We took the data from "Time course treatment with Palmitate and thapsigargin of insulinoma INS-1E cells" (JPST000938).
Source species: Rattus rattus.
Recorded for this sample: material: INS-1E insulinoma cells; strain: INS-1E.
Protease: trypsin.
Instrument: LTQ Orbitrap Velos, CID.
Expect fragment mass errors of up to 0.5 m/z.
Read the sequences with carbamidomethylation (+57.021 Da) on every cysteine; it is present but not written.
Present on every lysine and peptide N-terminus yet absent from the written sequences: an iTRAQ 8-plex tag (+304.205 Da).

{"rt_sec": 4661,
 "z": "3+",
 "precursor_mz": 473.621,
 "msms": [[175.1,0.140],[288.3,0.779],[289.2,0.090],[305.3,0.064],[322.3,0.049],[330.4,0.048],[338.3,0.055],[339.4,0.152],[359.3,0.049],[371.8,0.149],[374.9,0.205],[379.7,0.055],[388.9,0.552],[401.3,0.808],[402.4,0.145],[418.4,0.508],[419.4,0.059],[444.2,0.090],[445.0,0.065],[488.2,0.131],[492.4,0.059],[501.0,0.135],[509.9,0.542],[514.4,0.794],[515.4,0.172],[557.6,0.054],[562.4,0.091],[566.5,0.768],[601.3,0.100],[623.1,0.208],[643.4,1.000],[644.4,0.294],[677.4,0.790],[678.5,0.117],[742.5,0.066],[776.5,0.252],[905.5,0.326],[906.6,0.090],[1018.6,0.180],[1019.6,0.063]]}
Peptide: IGSDVELLLR, 99%
Chemical formula: C56[13C]7H111N16[15N]O19
Calculated monoisotopic mass: 1417.8447 Da
Explained intensity: 91%
Backbone bonds with an ion: 8 of 9
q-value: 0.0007
Assigned peaks:
  643.4 y5
  401.3 y3
  514.4 y4
  677.4 b4
  288.3 y2
  566.5 b8^2
  388.9 b5^2
  509.9 b7^2
  418.4 b1
  905.5 b6
  644.4 y5 13C
  776.5 b5
  623.1 b9^2
  1018.6 b7
  515.4 y4 13C
  339.4 b4^2
  371.8 y6^2
  402.4 y3 13C
  175.1 y1
  501.0 b7-H2O^2 or y9^2
  678.5 b4 13C
  562.4 b3
  906.6 b6 13C
  742.5 y6
  1019.6 b7 13C
  419.4 b1 13C
  492.4 y9-H2O^2
  379.7 b5-H2O^2
  557.6 b8-H2O^2
  322.3 y5^2